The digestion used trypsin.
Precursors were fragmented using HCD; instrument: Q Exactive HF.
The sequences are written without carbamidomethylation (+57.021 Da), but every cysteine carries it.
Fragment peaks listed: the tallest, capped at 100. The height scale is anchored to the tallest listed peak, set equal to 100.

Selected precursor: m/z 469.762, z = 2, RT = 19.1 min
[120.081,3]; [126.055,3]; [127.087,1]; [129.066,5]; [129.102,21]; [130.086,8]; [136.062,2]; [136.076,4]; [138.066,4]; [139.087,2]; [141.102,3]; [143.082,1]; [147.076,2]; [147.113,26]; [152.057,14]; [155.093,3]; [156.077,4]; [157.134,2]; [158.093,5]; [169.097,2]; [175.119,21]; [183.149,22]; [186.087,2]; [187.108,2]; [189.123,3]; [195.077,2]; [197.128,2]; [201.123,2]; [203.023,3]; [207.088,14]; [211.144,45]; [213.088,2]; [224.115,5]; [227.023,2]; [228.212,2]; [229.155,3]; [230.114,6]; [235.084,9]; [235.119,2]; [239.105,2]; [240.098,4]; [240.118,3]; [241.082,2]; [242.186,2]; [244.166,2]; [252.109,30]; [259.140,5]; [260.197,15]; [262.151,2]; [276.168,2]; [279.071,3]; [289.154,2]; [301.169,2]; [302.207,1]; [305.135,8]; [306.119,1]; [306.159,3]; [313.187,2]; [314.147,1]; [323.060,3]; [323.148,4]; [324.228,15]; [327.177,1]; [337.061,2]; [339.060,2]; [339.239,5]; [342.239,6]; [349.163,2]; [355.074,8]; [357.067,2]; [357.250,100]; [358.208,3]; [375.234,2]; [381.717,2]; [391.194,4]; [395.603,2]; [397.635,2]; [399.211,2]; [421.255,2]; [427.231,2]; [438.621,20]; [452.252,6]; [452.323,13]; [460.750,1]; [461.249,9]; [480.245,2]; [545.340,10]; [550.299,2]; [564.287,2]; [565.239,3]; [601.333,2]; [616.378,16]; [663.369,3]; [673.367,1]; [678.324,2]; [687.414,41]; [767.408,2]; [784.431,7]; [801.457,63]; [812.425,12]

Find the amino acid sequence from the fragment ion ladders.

From precursor m/z 469.762 and charge 2+, the neutral mass comes to 937.509 Da.

y series | from C-terminus | start H2O + H+ (19.018):
y1 175.119: +156.101 = R
y2 276.168: +101.049 = T
y3 375.234: +99.066 = V
y5 545.340: +170.106 = possibly A + V, or G + L/I
y6 616.378: +71.038 = A
y7 687.414: +71.036 = A
y8 801.457: +114.043 = N
What is left from the last y ion to MH+: 137.06 = H

b series, read from the N-terminus, beginning at a proton (1.007):
b2 252.109: +251.102 = possibly H + N
b3 323.148: +71.039 = A
b 564.287: +241.139 = possibly L/I + Q
MH+ less water exceeds the last b ion by 356.22, corresponding to a gap, left open

These singly charged ions give only part of the sequence: HNAA[170.106]VTR.

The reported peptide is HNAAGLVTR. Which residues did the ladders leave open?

170.106 = GL (calculated 170.106)
The whole peptide comes to 937.509 Da, against 937.509 measured.

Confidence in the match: 99%
Peak annotations:
y8: 801.457
y7: 687.414
b2: 252.109
y1: 175.119
y6: 616.378
y5: 545.340
p-NH3(2+): 461.249
b2-NH3: 235.084
b3-H2O: 305.135
y8-NH3: 784.431
y2-NH3: 259.140
a2: 224.115
y1-NH3: 158.093
b3: 323.148
y3-NH3: 358.208
int. AAGL: 313.187
b6: 564.287
y2: 276.168
y3: 375.234
b3-NH3: 306.119
int. NAAG: 314.147